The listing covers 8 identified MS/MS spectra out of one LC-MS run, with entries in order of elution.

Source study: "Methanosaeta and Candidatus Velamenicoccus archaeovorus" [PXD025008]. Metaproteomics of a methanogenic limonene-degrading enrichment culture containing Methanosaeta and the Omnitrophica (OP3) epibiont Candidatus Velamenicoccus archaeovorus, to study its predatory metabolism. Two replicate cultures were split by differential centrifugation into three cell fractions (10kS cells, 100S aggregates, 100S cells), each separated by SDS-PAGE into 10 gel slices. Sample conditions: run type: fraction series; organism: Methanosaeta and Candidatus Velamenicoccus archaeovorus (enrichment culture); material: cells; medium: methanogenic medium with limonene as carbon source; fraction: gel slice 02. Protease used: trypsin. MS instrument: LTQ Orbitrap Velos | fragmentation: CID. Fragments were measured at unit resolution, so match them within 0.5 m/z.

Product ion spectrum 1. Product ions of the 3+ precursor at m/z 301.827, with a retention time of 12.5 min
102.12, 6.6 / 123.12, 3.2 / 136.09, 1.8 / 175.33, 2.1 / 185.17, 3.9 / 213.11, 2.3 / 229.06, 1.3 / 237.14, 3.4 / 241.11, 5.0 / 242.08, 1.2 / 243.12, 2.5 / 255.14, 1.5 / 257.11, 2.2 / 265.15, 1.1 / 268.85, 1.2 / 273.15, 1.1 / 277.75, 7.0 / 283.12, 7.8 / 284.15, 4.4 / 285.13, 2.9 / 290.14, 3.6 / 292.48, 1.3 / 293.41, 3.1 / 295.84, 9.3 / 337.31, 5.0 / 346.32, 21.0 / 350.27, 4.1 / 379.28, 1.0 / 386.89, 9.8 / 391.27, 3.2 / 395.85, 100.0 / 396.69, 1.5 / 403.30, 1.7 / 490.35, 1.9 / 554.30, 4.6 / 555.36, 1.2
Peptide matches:
1. IVHTYDR 98%
Mods: none
Share of listed intensity explained: 71%
Measured neutral mass: 902.459 Da
Peak labels: 290.14 (y2) | 554.30 (y4) | 277.75 (y4++) | 346.32 (y5++) | 395.85 (y6++) | 213.11 (b2) | 350.27 (b3) | 386.89 (y6-H2O++) | 185.17 (a2) | 295.84 (precursor-H2O+++) | 555.36 (y4 13C)

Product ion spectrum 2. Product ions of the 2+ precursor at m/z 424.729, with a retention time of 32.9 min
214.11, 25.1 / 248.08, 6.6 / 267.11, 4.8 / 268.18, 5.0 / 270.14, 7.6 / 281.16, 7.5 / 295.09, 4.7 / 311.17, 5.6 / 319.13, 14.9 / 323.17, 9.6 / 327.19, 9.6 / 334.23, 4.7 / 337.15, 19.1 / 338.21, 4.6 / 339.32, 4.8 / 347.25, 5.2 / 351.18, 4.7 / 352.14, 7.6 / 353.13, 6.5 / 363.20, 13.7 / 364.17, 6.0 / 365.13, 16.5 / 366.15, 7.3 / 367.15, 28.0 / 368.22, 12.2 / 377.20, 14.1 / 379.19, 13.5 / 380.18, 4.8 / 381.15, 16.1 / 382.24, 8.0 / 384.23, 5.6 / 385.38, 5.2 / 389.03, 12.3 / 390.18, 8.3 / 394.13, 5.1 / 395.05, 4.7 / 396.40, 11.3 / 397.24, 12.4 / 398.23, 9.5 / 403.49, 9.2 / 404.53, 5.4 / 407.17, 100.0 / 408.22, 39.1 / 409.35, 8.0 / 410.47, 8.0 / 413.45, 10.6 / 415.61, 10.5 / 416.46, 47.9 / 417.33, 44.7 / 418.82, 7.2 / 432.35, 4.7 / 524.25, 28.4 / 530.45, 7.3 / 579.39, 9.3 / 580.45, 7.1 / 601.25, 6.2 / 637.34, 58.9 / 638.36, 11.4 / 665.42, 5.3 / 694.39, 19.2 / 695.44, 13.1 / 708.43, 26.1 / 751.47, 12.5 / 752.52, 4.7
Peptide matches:
1. GPDFLATK 99%
Mods: none
Share of listed intensity explained: 11%
Measured neutral mass: 847.443 Da
Peak labels: 248.08 (y2) | 319.13 (y3) | 432.35 (y4) | 579.39 (y5) | 694.39 (y6) | 396.40 (y7++) | 270.14 (b3) | 530.45 (b5) | 601.25 (b6) | 415.61 (precursor-H2O++)

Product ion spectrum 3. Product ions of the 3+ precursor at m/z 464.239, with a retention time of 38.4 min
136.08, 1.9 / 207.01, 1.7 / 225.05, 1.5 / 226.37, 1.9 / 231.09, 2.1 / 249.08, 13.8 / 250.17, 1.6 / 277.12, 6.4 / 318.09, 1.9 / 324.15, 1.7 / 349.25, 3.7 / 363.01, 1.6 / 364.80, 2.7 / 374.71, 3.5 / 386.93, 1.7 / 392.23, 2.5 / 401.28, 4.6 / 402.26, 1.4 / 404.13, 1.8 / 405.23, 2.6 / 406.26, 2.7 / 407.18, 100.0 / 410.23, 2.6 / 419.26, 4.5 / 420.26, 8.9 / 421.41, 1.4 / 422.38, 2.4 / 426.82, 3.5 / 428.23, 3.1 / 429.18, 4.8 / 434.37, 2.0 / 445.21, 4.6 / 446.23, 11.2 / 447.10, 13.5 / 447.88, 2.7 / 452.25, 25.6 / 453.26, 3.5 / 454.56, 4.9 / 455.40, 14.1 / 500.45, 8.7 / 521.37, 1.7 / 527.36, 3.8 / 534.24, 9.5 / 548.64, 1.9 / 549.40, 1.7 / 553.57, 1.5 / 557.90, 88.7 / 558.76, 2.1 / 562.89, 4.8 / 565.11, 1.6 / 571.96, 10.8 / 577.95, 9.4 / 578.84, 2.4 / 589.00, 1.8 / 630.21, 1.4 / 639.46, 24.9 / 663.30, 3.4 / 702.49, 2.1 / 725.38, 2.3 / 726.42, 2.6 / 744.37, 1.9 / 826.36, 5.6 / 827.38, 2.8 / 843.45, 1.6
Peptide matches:
1. TEELVATISEGNK 90%
Mods: none
Share of listed intensity explained: 11%
Measured neutral mass: 1389.695 Da
Peak labels: 447.10 (y4) | 534.24 (y5) | 374.71 (y7++) | 410.23 (y8++) | 231.09 (b2) | 420.26 (b8-H2O++) | 571.96 (y11-H2O++ or b5)

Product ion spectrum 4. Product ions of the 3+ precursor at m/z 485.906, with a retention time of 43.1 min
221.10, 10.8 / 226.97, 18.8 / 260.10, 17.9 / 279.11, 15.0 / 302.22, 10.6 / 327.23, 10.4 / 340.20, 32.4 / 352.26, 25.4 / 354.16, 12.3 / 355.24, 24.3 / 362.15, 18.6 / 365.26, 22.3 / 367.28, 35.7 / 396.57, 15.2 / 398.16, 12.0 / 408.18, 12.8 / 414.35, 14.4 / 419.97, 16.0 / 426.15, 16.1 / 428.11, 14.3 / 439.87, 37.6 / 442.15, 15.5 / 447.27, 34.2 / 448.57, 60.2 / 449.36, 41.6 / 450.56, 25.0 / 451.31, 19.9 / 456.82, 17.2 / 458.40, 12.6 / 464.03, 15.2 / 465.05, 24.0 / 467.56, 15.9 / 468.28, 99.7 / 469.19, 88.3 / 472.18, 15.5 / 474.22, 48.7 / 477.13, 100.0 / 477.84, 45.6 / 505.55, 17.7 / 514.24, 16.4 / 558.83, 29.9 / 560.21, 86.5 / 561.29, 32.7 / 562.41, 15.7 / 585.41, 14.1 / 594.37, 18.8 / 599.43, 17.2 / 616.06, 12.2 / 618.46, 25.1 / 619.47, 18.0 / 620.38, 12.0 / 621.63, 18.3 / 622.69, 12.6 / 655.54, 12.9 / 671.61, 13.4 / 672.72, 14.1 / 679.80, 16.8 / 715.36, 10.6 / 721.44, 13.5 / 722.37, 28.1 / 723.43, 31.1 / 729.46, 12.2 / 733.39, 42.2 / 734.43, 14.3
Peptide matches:
1. GM(+15.99)EIIYDESALAK 90%
Mods: oxidation on M2
Share of listed intensity explained: 25%
Measured neutral mass: 1454.696 Da
Peak labels: 618.46 (y6) | 733.39 (y7) | 367.28 (y7++) | 448.57 (y8++) | 505.55 (y9++) | 447.27 (b4) | 560.21 (b5) | 723.43 (b6) | 419.97 (b7++) | 655.54 (b12++) | 561.29 (b5 13C) | 734.43 (y7 13C)

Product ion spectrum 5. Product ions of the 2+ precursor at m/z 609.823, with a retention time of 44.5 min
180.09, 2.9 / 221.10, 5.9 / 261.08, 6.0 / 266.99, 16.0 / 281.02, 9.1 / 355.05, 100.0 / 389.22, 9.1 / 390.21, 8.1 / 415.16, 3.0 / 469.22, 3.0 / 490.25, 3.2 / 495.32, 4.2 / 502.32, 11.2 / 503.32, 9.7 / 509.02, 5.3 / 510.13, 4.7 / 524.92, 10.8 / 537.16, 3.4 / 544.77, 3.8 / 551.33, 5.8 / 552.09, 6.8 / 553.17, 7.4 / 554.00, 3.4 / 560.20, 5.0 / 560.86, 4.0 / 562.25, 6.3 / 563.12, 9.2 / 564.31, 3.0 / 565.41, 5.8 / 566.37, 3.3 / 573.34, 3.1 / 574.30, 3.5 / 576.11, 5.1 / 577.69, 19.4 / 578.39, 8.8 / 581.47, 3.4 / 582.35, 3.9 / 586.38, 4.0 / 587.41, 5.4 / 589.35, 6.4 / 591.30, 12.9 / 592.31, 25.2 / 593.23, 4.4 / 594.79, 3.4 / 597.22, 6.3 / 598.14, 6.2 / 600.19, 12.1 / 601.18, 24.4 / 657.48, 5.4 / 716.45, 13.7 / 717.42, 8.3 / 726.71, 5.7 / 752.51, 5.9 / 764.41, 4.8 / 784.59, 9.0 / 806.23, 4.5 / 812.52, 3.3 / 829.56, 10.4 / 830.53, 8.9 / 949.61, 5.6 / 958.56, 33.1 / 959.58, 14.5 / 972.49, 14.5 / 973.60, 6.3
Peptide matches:
1. LM(+15.99)ELDVLNQK 99%
Mods: oxidation on M2
Share of listed intensity explained: 21%
Measured neutral mass: 1217.631 Da
Peak labels: 389.22 (y3) | 502.32 (y4) | 716.45 (y6) | 829.56 (y7) | 958.56 (y8) | 261.08 (b2) | 390.21 (b3) | 503.32 (b4) | 717.42 (b6) | 959.58 (y8 13C)

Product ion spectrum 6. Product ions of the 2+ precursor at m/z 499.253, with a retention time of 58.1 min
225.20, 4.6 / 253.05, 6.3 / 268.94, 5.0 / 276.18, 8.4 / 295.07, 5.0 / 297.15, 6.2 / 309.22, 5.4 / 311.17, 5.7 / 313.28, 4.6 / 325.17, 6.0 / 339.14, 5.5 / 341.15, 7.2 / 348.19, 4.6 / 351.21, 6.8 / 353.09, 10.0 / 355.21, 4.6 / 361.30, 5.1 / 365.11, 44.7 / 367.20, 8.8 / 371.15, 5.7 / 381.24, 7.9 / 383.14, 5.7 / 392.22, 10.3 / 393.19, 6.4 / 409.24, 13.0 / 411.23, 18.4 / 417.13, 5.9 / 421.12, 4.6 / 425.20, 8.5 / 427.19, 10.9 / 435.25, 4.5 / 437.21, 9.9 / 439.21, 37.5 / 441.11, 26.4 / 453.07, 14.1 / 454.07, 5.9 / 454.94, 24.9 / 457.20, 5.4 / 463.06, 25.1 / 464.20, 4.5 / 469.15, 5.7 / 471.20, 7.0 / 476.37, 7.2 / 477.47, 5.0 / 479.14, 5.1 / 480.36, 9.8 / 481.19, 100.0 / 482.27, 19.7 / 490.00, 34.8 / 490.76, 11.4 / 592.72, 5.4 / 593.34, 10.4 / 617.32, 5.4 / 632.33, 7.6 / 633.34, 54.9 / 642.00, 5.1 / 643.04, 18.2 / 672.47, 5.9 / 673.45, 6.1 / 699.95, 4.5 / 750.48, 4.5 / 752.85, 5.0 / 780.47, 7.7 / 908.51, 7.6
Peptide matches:
1. LYDLQFQA 90%
Mods: none
Share of listed intensity explained: 22%
Measured neutral mass: 996.491 Da
Peak labels: 365.11 (y3) | 392.22 (b3) | 633.34 (b5) | 780.47 (b6) | 908.51 (b7) | 348.19 (y3-NH3) | 490.00 (precursor-H2O++)

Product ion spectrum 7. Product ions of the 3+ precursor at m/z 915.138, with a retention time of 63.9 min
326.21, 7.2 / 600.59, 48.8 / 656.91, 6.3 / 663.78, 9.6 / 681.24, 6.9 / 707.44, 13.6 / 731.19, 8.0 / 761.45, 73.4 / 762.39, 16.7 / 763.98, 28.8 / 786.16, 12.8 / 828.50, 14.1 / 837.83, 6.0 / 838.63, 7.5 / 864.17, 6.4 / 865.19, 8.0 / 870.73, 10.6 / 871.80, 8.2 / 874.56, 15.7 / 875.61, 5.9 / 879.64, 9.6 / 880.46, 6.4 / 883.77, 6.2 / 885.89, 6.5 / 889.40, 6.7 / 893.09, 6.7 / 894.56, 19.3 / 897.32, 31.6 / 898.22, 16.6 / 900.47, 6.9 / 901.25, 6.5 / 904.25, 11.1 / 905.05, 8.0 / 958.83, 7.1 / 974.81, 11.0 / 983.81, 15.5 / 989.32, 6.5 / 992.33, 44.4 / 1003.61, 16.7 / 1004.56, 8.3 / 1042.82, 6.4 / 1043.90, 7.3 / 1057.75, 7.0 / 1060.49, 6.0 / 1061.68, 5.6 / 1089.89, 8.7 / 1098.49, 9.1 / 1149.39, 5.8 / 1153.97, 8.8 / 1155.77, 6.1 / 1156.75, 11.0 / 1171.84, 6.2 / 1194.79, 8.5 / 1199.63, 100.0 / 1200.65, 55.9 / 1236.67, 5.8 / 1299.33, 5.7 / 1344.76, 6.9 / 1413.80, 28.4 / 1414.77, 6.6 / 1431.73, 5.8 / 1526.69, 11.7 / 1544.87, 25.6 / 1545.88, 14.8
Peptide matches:
1. GISLGSAEISAGETASIPVEIPSSSVER 90%
Mods: none
Share of listed intensity explained: 61%
Measured neutral mass: 2742.392 Da
Peak labels: 761.45 (y7) | 874.56 (y8) | 1003.61 (y9) | 1199.63 (y11) | 600.59 (y11++) | 656.91 (y12++) | 879.64 (y17++) | 958.83 (y19++) | 828.50 (b9) | 1344.76 (b15) | 1431.73 (b16) | 1544.87 (b17) | 992.33 (b21++) | 1413.80 (b16-H2O) | 707.44 (b16-H2O++) | 763.98 (b17-H2O++) | 870.73 (y17-H2O++ or b19++) | 762.39 (y7 13C) | 875.61 (y8 13C) | 1004.56 (y9 13C) | 1200.65 (y11 13C) | 1414.77 (b16-H2O 13C) | 1545.88 (b17 13C)

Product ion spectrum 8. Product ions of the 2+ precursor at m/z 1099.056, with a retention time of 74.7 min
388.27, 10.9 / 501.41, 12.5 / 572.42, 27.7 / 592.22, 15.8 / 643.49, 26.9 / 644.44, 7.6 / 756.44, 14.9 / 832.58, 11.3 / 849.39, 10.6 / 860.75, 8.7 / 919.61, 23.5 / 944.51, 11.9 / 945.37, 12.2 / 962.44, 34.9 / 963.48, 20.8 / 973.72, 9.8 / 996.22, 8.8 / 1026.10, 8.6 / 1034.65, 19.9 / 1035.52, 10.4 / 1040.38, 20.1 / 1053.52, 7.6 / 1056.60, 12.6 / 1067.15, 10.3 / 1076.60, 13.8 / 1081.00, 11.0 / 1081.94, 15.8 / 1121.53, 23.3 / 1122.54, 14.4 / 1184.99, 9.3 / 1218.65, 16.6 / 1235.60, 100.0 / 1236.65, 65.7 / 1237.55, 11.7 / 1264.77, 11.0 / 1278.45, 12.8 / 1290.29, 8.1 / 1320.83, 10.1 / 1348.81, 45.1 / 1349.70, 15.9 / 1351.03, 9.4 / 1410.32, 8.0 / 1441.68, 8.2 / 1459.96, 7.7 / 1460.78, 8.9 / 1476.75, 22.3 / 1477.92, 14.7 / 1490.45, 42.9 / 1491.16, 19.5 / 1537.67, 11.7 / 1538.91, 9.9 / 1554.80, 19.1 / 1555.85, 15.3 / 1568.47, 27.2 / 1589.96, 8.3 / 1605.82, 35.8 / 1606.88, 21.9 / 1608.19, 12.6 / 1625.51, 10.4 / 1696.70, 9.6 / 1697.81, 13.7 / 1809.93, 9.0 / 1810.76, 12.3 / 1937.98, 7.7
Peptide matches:
1. SFDEIEQINSDYIAALQLK 99%
Mods: none
Share of listed intensity explained: 69%
Measured neutral mass: 2196.097 Da
Peak labels: 388.27 (y3) | 501.41 (y4) | 572.42 (y5) | 643.49 (y6) | 756.44 (y7) | 919.61 (y8) | 1034.65 (y9) | 1121.53 (y10) | 1235.60 (y11) | 1348.81 (y12) | 1476.75 (y13) | 1605.82 (y14) | 592.22 (b5) | 849.39 (b7) | 962.44 (b8) | 1076.60 (b9) | 1278.45 (b11) | 1441.68 (b12) | 1554.80 (b13) | 1696.70 (b15) | 1809.93 (b16) | 1937.98 (b17) | 1218.65 (y11-NH3) | 1459.96 (y13-NH3) | 944.51 (b8-H2O) | 945.37 (b8-NH3) | 1537.67 (b13-NH3) | 644.44 (y6 13C) | 963.48 (b8 13C) | 1035.52 (y9 13C) | 1122.54 (y10 13C) | 1236.65 (y11 13C) | 1349.70 (y12 13C) | 1477.92 (y13 13C) | 1555.85 (b13 13C) | 1606.88 (y14 13C) | 1810.76 (b16 13C)